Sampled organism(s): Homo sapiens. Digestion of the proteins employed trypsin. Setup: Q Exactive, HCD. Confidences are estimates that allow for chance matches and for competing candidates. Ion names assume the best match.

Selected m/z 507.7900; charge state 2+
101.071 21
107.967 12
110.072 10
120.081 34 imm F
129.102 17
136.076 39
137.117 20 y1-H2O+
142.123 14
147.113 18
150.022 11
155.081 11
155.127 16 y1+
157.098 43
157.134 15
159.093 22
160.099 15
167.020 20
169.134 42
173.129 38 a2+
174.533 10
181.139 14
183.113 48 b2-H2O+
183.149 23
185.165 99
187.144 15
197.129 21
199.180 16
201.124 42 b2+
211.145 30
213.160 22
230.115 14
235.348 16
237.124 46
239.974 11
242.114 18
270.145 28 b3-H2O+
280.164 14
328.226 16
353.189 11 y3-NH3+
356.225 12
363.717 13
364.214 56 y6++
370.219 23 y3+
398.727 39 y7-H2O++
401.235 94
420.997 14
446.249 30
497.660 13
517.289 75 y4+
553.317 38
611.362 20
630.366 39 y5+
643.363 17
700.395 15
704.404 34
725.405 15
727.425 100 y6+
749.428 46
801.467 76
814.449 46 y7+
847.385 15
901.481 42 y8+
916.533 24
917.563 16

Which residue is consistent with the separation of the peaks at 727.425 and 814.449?
The step is 87.024; serine (S) has residue mass 87.032 and matches it.

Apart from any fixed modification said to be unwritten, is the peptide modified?
Reportable modification: yes; a heavy SILAC label on K9.

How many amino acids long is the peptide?
It contains 9 residues.

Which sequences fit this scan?
ISSPLFNTK(+8)
Reliability: 99%